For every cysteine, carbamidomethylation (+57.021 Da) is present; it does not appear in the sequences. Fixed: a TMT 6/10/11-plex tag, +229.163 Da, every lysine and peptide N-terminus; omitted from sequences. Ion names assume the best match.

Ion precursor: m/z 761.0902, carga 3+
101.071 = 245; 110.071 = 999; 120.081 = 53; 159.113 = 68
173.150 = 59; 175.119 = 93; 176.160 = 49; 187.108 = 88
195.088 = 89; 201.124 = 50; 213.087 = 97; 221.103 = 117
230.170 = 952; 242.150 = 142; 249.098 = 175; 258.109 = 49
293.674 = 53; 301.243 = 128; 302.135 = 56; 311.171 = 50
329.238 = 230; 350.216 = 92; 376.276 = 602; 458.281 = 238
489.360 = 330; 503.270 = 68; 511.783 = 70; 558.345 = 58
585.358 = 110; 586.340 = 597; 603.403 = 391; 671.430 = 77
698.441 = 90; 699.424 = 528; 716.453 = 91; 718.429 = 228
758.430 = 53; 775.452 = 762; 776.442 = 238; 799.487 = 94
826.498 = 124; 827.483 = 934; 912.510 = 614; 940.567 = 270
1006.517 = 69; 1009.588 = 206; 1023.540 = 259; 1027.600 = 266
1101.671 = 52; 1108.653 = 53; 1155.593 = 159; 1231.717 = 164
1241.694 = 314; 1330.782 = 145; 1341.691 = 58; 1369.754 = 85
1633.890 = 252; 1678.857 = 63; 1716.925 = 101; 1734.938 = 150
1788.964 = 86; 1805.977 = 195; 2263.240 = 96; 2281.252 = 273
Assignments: 101.071: immonium Q, 110.071: immonium H, 159.113: int. SV-28, 187.108: int. SV, 195.088: int. HG, 201.124: int. IS, 230.170: tag ion, 242.150: int. QL, 258.109: int. Q[Deamidated]Q, 301.243: a1, 302.135: int. SVD, 329.238: b1, 376.276: y1, 458.281: b2, 489.360: y2, 511.783: y7-18(2+), 558.345: a3, 586.340: b3, 603.403: y3, 671.430: a4, 699.424: b4, 718.429: y4, 758.430: y5-17, 775.452: y5, 799.487: a5, 827.483: b5, 912.510: y6, 940.567: b6, 1009.588: b7-18, 1023.540: y7-17, 1027.600: b7, 1108.653: b8-18, 1155.593: y8, 1241.694: b9, 1341.691: y10, 1369.754: b10, 1678.857: b13, 1805.977: y14-18, 2281.252: p
Best candidate: VQ[Deamidated]QLQISVDQHGDNLK
Confidence: secure
Other candidates: none found
Modifications: deamidation on Q2; Elemental formula: C93[13C]8H167N25[15N]2O32; Matched intensity: 80%; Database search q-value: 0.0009; Protein: Keratin, type II cytoskeletal 4 (KRT4, P19013); Protein positions: 334-349; Species: Homo sapiens; Precursor neutral mass: 2280.249 Da; Order not shown by the fragments: none

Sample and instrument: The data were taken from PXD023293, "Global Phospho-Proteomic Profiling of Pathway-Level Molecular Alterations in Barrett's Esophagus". Species sampled: Homo sapiens. Cleaved with trypsin. Instrument = Q Exactive HF-X. Peaks come from MaxQuant's processed lists, in which most multiply charged fragments are given as 1+.